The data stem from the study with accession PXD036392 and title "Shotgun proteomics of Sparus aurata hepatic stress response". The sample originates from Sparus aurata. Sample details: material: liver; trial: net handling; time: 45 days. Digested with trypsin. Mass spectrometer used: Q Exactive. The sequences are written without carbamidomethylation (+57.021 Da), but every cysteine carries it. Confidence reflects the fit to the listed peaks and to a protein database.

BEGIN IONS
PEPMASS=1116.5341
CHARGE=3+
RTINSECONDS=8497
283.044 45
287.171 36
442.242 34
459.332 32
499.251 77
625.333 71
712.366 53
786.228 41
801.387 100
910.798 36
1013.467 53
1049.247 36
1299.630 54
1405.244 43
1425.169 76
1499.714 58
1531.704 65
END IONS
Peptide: TGKPDPGEVFRDPPFQFNTM(+15.99)NLMSPFSFK
Assignment confidence: weak, 40%
Other possibilities: TGKPDPGEVFRDPPFQFNTMNLM(+15.99)SPFSFK [very weak, 20%]
Positional isomers that this scan does not fully resolve.
Peaks accounted for for the first candidate: 287.17 b3; 499.25 b5; 625.33 y5; 712.37 y6; 1299.63 b12; 1425.17 y24 2+